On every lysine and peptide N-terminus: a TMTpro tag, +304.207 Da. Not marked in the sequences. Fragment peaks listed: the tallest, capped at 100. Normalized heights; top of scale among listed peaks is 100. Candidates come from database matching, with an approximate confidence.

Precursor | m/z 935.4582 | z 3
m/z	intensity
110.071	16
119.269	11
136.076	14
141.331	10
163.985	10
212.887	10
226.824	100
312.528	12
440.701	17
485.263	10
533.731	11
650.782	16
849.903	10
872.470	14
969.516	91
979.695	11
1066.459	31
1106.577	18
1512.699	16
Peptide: SGDNDSADYALVWHPPVEMLAGR (0.60)
Neutral mass: 2803.353 Da
Ions assigned:
969.516	y9
1066.459	b8
1106.577	y10
1512.699	b12
110.071	H immonium
872.470	y8
136.076	Y immonium
485.263	y9(2+)

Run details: The protease used was trypsin. Note that the instrument was Orbitrap Fusion Lumos.